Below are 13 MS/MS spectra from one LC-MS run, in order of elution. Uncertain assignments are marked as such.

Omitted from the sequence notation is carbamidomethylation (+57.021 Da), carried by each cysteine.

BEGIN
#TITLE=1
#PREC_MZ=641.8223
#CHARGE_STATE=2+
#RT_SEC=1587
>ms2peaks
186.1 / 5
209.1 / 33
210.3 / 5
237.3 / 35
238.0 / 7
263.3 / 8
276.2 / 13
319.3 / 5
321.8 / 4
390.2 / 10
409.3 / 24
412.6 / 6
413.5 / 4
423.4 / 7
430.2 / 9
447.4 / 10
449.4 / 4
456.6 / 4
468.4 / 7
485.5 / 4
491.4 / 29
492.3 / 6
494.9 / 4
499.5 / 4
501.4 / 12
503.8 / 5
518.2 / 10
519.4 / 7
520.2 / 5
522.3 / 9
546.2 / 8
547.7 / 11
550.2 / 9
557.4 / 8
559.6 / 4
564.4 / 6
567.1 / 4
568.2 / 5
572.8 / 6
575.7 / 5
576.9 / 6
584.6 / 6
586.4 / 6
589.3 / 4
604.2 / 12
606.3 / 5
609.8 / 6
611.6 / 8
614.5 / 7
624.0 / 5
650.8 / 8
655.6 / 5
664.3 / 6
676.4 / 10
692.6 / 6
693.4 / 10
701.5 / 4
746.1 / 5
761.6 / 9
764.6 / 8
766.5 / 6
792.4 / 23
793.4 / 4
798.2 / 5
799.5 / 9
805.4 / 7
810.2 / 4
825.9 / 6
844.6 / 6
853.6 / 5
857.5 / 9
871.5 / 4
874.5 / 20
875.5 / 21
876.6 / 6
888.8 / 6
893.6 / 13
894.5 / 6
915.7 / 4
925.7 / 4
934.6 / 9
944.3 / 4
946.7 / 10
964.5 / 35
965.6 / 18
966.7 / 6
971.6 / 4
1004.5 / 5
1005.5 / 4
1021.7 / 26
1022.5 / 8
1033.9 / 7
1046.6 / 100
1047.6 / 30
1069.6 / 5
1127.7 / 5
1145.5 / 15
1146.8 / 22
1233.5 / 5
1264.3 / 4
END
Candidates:
#1 RDHQEARAGSR: 40%
What each peak is:
| m/z | ion |
|---|---|
| 319.3 | y3 |
| 390.2 | y4 |
| 409.3 | b3 |
| 447.4 | b7++ |
| 857.5 | y8-NH3 |
| 874.5 | y8 |
| 875.5 | b7-H2O |
| 893.6 | b7 |
| 894.5 | b7 13C |
| 964.5 | b8 |
| 965.6 | b8 13C |
| 1004.5 | b9-NH3 |
| 1005.5 | b9-NH3 13C |
| 1021.7 | b9 |
| 1022.5 | b9 13C |

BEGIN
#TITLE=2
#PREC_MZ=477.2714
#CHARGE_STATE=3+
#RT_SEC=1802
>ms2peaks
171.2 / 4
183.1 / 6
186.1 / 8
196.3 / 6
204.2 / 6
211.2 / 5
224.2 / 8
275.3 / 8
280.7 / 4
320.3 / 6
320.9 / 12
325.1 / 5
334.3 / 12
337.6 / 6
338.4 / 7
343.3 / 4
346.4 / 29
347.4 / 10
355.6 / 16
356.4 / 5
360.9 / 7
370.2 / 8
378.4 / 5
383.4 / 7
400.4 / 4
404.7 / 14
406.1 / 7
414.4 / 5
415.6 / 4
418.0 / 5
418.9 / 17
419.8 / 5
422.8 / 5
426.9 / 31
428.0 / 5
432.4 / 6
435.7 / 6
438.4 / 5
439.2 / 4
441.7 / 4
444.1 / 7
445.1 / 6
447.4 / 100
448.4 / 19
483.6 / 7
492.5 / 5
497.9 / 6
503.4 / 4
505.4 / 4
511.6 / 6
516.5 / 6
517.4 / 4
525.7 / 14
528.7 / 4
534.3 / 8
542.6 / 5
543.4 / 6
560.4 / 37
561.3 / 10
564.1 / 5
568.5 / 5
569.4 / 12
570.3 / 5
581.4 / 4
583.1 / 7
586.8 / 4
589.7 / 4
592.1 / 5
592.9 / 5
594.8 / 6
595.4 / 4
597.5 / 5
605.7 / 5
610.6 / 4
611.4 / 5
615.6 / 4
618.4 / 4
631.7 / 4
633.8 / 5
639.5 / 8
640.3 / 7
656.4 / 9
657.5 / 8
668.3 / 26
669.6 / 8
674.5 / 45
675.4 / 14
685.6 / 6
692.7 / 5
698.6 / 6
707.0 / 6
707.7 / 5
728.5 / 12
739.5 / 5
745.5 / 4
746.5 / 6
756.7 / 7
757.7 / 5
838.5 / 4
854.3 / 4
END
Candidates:
#1 QIKSEVANLTAAGK: 99%
Elemental formula: C61H108N18O21
Matched intensity: 40%
Backbone bonds with an ion: 8 of 13
From protein: ATP synthase subunit gamma (ATP5C1, A0A0B8RW24)
Residues the ladder does not order: Q1-K3, S4-V6, G13-K14
What each peak is:
| m/z | ion |
|---|---|
| 204.2 | y2 |
| 275.3 | y3 |
| 346.4 | y4 |
| 370.2 | b3 |
| 426.9 | b8-H2O++ |
| 447.4 | y5 |
| 448.4 | y5 13C |
| 560.4 | y6 |
| 561.3 | y6 13C |
| 569.4 | b5-NH3 or b11-H2O++ |
| 656.4 | y7-H2O |
| 674.5 | y7 |
| 675.4 | y7 13C |
| 685.6 | b6 |
| 728.5 | y8-NH3 or a7 |
| 745.5 | y8 |

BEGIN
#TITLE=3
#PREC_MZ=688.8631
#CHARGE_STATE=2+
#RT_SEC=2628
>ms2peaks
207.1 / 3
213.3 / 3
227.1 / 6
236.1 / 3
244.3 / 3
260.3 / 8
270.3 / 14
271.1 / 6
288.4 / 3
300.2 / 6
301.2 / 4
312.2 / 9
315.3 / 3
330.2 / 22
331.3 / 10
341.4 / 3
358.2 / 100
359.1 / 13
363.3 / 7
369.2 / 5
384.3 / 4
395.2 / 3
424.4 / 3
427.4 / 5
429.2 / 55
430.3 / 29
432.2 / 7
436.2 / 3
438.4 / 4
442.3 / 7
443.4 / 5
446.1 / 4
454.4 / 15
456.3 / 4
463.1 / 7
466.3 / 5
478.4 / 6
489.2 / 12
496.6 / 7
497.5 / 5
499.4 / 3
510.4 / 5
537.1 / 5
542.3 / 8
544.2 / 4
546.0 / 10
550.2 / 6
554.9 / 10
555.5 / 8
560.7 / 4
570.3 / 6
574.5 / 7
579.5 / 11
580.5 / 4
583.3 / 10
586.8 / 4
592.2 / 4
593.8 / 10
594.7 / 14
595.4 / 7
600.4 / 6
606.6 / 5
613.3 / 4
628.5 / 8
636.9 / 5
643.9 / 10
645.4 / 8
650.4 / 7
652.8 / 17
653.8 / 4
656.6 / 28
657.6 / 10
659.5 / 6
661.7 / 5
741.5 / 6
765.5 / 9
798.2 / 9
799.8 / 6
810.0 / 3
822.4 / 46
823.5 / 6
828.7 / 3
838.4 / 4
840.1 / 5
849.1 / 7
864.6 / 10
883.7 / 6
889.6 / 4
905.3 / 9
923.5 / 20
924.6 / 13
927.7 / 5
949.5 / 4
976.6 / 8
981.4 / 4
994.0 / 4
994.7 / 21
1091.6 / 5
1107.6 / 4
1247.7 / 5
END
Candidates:
#1 GLVIATGDATVM[+15.9949]GR: 99%
Elemental formula: C57H101N17O20S
Matched intensity: 21%
Backbone bonds with an ion: 8 of 13
From protein: Sodium/potassium-transporting ATPase subunit alpha (ATP1A4, A0A344X2S4)
Residues the ladder does not order: G1-V3, V11-R14
What each peak is:
| m/z | ion |
|---|---|
| 270.3 | b3 |
| 454.4 | b5 |
| 478.4 | y4 |
| 555.5 | b6 |
| 579.5 | y5 |
| 580.5 | y5 13C |
| 650.4 | y6 |
| 765.5 | y7 |
| 822.4 | y8 |
| 823.5 | y8 13C |
| 923.5 | y9 |
| 924.6 | y9 13C |
| 976.6 | y10-H2O |
| 994.7 | y10 |
| 1107.6 | y11 |

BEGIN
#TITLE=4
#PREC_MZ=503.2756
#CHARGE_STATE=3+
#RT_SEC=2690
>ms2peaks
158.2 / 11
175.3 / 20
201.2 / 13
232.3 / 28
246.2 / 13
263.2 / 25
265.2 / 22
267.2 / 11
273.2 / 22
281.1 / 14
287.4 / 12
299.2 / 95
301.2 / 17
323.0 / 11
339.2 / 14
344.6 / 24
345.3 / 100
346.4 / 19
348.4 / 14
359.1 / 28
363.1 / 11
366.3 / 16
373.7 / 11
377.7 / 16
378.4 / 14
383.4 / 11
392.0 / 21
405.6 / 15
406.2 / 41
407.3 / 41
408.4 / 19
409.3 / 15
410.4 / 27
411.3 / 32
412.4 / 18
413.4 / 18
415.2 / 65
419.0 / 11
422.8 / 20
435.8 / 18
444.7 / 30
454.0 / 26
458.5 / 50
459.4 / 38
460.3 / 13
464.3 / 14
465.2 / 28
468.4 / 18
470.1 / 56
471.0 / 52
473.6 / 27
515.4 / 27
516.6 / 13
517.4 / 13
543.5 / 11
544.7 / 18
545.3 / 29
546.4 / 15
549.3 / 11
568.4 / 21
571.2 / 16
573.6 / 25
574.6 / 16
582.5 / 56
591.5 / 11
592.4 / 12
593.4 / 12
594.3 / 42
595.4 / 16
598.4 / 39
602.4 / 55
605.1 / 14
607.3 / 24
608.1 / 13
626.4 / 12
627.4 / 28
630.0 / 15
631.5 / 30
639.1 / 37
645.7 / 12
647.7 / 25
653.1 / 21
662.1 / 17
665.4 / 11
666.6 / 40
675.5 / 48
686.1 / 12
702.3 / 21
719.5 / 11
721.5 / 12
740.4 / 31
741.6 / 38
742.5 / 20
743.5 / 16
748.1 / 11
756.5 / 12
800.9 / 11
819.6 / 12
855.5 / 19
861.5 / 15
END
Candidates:
#1 TGKDLSPTYSILGR: 95%
Elemental formula: C66H110N18O22
Matched intensity: 23%
Backbone bonds with an ion: 10 of 13
From protein: Ciliary microtubule associated protein 1A (CIMAP1A, A0A8D1CY36)
Residues the ladder does not order: D4-L5, T8-S10
What each peak is:
| m/z | ion |
|---|---|
| 175.3 | y1 |
| 232.3 | y2 |
| 287.4 | b3 |
| 345.3 | y3 |
| 405.6 | y7++ |
| 454.0 | y8++ |
| 458.5 | y4 |
| 470.1 | y13+++ |
| 515.4 | b5 |
| 582.5 | b11++ |
| 602.4 | b6 |
| 639.1 | b12++ |
| 675.5 | y12++ |

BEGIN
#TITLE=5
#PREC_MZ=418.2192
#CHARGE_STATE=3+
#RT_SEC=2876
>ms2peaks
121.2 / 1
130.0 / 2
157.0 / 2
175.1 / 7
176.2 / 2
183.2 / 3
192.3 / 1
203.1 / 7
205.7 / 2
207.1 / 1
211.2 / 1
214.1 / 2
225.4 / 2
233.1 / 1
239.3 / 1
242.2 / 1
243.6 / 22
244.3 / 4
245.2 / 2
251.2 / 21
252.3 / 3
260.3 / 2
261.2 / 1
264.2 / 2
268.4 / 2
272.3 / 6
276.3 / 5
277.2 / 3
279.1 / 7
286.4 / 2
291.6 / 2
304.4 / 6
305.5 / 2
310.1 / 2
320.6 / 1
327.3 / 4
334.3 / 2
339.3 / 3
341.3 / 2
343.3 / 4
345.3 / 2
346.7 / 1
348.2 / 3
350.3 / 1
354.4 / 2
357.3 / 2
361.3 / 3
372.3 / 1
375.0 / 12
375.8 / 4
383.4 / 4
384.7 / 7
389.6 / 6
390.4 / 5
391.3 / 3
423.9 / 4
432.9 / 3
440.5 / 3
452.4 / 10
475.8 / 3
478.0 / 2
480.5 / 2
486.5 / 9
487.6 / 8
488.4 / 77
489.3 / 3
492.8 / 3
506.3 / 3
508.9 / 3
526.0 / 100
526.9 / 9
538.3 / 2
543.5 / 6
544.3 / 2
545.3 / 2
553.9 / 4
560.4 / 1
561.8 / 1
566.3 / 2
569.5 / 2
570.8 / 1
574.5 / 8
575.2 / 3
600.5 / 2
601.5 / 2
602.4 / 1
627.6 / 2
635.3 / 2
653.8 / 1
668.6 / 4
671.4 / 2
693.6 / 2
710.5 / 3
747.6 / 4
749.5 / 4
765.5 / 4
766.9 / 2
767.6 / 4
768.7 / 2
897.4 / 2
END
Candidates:
#1 DSFRFGGPLTR: 99%
Elemental formula: C56H85N17O16
Matched intensity: 50%
Backbone bonds with an ion: 8 of 10
Residues the ladder does not order: P8-L9, T10-R11
What each peak is:
| m/z | ion |
|---|---|
| 203.1 | b2 |
| 243.6 | y4++ |
| 272.3 | y5++ |
| 276.3 | y2 |
| 452.4 | y8++ |
| 486.5 | y4 |
| 488.4 | b4-H2O |
| 506.3 | b4 |
| 526.0 | y9++ |
| 543.5 | y5 |
| 544.3 | y5 13C |
| 569.5 | y10++ |
| 600.5 | y6 |
| 710.5 | b6 |
| 747.6 | y7 |
| 767.6 | b7 |
| 768.7 | b7 13C |

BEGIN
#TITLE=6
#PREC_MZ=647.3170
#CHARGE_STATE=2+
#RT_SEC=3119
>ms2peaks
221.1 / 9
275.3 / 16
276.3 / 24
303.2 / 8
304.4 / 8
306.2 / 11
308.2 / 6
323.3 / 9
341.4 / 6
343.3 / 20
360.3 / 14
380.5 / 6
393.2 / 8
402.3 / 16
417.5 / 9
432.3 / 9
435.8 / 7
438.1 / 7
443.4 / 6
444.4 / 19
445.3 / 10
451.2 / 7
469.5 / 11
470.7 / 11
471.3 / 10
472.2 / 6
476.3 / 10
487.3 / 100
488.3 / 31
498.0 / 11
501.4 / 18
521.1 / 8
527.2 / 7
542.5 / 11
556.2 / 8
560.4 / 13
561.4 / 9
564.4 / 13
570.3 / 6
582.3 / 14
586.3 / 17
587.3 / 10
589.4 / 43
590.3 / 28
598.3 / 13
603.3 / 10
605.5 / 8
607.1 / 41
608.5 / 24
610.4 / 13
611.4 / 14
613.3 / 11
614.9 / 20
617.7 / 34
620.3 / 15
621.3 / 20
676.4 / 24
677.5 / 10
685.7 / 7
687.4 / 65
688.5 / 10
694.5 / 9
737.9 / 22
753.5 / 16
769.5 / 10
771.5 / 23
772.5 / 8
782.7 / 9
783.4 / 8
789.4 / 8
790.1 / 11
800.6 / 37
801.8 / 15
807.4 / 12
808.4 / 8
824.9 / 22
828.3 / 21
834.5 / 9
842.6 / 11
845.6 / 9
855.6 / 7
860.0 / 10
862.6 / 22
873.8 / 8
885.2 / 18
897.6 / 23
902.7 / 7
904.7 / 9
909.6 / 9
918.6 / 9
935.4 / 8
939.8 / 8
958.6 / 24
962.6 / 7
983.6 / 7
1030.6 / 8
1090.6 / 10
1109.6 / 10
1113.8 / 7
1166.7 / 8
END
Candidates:
#1 DGYGTLSLPDQK: 99%
Elemental formula: C56H88N14O21
Matched intensity: 31%
Backbone bonds with an ion: 8 of 11
From protein: MORN repeat-containing protein 3 (MORN3, A0A8D1L074)
Residues the ladder does not order: D1-Y3, Q11-K12
What each peak is:
| m/z | ion |
|---|---|
| 275.3 | y2 |
| 308.2 | a3 |
| 393.2 | b4 |
| 476.3 | b5-H2O |
| 487.3 | y4 |
| 488.3 | y4 13C |
| 582.3 | y5-H2O |
| 589.4 | b6-H2O or y11++ |
| 607.1 | b6 |
| 687.4 | y6 |
| 688.5 | y6 13C |
| 694.5 | b7 |
| 789.4 | b8-H2O |
| 800.6 | y7 |
| 807.4 | b8 |
| 808.4 | b8 13C |
| 904.7 | b9 |
| 958.6 | y9 |

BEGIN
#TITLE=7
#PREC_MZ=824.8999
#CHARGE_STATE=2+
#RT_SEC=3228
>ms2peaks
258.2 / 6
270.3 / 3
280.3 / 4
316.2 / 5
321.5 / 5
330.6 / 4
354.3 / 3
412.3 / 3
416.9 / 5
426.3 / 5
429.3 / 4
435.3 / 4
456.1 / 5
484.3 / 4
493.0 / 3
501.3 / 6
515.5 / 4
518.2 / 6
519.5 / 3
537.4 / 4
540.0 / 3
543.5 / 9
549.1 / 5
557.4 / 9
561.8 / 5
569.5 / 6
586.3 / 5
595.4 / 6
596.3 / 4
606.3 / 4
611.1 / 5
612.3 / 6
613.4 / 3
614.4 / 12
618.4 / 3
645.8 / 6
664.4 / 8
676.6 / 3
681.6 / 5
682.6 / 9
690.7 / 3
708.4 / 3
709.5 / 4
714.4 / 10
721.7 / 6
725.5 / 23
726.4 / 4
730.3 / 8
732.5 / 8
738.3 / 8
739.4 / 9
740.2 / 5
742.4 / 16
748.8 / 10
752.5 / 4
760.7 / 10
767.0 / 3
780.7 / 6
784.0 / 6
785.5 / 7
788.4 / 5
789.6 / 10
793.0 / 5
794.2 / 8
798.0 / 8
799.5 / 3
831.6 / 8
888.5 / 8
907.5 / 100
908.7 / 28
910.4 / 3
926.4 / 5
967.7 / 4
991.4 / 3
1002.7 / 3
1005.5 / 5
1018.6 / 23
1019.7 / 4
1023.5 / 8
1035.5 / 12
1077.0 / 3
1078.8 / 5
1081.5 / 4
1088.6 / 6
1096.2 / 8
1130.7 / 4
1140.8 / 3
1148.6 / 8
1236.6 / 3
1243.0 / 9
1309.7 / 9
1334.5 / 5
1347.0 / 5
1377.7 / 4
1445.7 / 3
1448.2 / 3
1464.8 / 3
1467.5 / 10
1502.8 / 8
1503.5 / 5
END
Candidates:
#1 GQEWLQPAGYDTGVK: 99%
Elemental formula: C74H109N19O24
Matched intensity: 42%
Backbone bonds with an ion: 8 of 14
Residues the ladder does not order: G1-Q2, E3-W4, P7-A8, D11-V14
What each peak is:
| m/z | ion |
|---|---|
| 484.3 | b4-NH3 |
| 519.5 | y5 |
| 586.3 | a5 |
| 614.4 | b5 |
| 664.4 | y6-H2O |
| 682.6 | y6 |
| 714.4 | a6 |
| 725.5 | b6-NH3 |
| 726.4 | b6-NH3 13C |
| 732.5 | y13++ |
| 739.4 | y7 |
| 742.4 | b6 |
| 907.5 | y9 |
| 908.7 | y9 13C |
| 1018.6 | y10-NH3 |
| 1019.7 | y10-NH3 13C |
| 1035.5 | y10 |
| 1148.6 | y11 |
| 1445.7 | y13-H2O |
| 1502.8 | b14 |

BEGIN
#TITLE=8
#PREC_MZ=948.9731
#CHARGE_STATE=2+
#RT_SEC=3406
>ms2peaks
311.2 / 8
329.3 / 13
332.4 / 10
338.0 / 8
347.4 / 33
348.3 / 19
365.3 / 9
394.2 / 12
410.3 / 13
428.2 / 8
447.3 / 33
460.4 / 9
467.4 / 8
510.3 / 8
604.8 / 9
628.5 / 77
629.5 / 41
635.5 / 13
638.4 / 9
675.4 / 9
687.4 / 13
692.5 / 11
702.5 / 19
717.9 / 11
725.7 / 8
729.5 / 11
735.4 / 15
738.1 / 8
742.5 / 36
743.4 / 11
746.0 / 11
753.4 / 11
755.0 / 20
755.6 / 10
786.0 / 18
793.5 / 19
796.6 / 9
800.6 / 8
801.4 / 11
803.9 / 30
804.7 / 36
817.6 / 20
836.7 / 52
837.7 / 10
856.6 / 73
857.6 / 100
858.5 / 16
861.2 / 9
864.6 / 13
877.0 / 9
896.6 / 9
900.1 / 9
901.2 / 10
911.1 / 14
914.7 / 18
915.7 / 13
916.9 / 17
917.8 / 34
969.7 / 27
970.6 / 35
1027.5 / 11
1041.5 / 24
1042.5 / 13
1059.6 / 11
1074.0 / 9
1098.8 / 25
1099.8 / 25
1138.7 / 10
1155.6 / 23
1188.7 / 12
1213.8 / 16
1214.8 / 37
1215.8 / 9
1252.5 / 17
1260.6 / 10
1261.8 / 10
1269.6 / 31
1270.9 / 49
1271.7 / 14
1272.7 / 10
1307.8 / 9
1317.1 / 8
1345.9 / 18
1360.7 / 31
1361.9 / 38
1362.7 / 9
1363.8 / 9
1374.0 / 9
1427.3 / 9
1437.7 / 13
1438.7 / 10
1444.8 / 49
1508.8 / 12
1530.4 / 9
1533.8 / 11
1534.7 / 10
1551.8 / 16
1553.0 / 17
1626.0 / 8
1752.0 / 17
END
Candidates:
#1 ILYM[+15.9949]M[+15.9949]DEINNPALTVK: 99%
Elemental formula: C83H137N19O27S2
Matched intensity: 30%
Backbone bonds with an ion: 9 of 15
Residues the ladder does not order: I1-M4, P11-A12, T14-K16
What each peak is:
| m/z | ion |
|---|---|
| 329.3 | y3-H2O |
| 347.4 | y3 |
| 460.4 | y4 |
| 628.5 | y6 |
| 629.5 | y6 13C |
| 742.5 | y7 |
| 743.4 | y7 13C |
| 856.6 | y8 |
| 969.7 | y9 |
| 1041.5 | b8 |
| 1042.5 | b8 13C |
| 1098.8 | y10 |
| 1155.6 | b9 |
| 1213.8 | y11 |
| 1252.5 | b10-NH3 |
| 1269.6 | b10 |
| 1360.7 | y12 |
| 1437.7 | b12 |
| 1438.7 | b12 13C |
| 1533.8 | b13-NH3 |
| 1534.7 | b13-NH3 13C |

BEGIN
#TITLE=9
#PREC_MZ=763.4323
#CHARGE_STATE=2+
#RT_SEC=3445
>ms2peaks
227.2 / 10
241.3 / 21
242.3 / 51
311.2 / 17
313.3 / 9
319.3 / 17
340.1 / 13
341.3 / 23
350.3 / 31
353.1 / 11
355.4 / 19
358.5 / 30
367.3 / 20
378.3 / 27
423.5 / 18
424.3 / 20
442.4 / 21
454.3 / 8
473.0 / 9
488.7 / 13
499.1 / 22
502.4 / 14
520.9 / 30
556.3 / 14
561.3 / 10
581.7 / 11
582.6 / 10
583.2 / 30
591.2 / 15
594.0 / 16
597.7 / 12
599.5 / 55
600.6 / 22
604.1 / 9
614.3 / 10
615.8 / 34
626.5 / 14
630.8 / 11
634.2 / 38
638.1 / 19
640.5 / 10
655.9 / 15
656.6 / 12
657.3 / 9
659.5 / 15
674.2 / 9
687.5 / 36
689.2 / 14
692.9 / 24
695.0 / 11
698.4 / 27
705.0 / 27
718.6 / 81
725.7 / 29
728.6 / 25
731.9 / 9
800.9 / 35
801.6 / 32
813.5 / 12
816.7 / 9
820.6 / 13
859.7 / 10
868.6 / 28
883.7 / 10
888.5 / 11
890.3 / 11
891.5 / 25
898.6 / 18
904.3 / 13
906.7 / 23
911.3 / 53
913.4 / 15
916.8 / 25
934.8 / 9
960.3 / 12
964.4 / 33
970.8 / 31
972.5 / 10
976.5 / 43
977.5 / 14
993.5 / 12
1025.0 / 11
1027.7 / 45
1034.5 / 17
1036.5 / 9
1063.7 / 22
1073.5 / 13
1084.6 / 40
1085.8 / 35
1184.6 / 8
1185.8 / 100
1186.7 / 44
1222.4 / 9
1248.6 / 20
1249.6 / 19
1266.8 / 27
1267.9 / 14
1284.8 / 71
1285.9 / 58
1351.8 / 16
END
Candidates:
#1 LQVTGGGINSPLEIK: 99%
Elemental formula: C67H116N18O22
Matched intensity: 30%
Backbone bonds with an ion: 8 of 14
Residues the ladder does not order: L1-Q2, G7-S10, L12-E13, I14-K15
What each peak is:
| m/z | ion |
|---|---|
| 242.3 | b2 |
| 313.3 | a3 |
| 341.3 | b3 |
| 424.3 | b4-H2O |
| 442.4 | b4 |
| 502.4 | y4 |
| 556.3 | b6 |
| 599.5 | y5 |
| 600.6 | y5 13C |
| 970.8 | y9 |
| 1027.7 | y10 |
| 1084.6 | y11 |
| 1185.8 | y12 |
| 1186.7 | y12 13C |
| 1266.8 | b13 |
| 1267.9 | b13 13C |
| 1284.8 | y13 |
| 1285.9 | y13 13C |

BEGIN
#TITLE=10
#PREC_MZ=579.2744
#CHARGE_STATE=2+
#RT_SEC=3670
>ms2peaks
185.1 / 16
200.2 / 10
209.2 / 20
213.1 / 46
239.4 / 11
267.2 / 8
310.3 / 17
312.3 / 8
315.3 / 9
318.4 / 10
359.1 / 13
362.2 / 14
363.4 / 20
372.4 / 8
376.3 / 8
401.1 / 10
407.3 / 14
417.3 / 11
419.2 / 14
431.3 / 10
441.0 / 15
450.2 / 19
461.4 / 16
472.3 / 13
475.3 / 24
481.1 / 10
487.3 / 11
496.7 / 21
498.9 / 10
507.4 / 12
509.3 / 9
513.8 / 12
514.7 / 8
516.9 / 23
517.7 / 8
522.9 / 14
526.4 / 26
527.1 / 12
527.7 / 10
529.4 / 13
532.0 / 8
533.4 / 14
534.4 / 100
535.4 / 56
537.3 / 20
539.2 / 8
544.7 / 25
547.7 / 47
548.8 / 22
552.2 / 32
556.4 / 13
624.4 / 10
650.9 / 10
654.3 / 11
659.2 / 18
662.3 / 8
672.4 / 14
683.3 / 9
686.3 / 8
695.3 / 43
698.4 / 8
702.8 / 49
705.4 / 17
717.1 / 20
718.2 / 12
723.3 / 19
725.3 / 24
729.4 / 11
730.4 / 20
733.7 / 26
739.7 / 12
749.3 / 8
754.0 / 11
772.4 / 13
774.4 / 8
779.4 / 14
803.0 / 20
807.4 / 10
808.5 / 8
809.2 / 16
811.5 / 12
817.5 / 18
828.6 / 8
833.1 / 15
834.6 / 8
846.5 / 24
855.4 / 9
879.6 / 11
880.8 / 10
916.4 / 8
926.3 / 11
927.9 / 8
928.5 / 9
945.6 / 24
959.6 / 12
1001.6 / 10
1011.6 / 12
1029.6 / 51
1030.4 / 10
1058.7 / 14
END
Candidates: no confident match

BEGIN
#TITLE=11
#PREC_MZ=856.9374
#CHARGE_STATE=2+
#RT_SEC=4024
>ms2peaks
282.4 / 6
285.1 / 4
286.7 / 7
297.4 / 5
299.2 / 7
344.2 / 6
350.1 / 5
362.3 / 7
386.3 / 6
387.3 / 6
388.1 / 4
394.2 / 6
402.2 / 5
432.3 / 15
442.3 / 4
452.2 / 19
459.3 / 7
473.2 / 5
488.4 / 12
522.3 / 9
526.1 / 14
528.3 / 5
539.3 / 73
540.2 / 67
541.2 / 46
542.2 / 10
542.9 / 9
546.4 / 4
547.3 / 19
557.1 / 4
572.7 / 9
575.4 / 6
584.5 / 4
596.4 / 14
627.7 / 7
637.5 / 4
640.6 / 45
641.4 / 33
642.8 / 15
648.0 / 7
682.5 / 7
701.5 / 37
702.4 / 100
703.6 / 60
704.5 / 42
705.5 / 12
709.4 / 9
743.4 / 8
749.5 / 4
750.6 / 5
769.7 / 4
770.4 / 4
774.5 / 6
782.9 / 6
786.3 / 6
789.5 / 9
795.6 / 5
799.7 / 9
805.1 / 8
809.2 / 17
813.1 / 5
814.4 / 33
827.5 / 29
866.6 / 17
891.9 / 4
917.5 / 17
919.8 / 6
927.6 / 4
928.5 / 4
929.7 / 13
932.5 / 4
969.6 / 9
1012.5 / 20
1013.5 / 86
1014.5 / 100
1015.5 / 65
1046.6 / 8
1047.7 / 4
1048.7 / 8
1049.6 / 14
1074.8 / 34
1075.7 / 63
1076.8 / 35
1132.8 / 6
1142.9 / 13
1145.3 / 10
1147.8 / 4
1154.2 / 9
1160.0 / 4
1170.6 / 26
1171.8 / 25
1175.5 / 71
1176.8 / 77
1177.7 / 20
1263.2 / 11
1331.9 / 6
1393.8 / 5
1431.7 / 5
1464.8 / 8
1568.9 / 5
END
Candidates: unassigned

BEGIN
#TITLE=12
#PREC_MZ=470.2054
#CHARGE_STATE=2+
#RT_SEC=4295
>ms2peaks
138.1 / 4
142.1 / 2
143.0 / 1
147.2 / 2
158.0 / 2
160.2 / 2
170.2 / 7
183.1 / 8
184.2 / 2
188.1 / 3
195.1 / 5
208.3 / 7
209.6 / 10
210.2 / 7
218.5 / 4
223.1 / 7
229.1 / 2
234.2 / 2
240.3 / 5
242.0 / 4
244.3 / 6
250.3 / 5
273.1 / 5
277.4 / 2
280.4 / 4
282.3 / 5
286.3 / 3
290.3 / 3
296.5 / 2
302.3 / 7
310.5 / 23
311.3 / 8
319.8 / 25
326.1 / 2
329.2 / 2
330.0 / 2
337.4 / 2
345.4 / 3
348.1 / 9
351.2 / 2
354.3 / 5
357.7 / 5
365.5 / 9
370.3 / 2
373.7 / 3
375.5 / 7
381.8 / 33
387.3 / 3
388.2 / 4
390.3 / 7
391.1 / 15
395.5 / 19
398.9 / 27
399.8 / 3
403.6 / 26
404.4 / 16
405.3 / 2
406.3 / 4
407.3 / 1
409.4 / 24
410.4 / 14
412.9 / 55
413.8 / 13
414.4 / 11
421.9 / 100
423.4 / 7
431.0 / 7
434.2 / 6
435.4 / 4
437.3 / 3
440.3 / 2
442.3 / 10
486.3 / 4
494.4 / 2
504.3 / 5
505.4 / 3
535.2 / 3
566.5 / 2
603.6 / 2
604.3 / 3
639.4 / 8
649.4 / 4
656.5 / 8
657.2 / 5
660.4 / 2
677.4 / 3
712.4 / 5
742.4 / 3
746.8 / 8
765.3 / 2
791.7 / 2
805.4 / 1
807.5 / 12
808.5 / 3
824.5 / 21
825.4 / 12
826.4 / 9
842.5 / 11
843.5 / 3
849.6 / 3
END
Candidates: unassigned

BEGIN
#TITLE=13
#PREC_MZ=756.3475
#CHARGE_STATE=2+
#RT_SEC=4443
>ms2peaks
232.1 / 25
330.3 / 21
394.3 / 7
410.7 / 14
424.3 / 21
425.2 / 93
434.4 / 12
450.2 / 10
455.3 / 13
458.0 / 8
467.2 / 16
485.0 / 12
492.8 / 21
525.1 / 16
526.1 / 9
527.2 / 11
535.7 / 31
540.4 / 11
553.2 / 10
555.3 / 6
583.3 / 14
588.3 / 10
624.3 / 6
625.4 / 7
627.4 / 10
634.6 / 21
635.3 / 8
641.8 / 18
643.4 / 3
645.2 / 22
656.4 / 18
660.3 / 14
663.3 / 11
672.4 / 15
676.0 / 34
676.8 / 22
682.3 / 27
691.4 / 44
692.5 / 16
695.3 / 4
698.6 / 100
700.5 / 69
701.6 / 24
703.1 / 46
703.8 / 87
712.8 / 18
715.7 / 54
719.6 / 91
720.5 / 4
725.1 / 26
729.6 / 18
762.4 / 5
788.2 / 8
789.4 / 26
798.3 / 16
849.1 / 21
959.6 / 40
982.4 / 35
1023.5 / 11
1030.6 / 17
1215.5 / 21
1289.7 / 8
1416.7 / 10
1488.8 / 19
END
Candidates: no peptide assigned

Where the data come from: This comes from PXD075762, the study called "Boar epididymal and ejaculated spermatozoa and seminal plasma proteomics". Biological source: Sus scrofa domesticus. The study characterises the proteomes of boar epididymal spermatozoa, ejaculated spermatozoa and seminal plasma to identify seminal plasma proteins bound to ejaculated sperm. Pooled samples from several boars were separated by SDS-PAGE into 20 gel bands each, and each band was analysed by nanoLC-MS/MS, in technical triplicate for the sperm samples. Conditions of this sample: strain: Pietrain; material: epididymal spermatozoa; health: mature fertile; fraction: gel band 17; extract: SDS extraction, SDS-PAGE in-gel tryptic digest. Digestion protease: trypsin. Note that the data were acquired on LTQ Orbitrap Velos with CID fragmentation. Expect fragment mass errors of up to 0.5 m/z.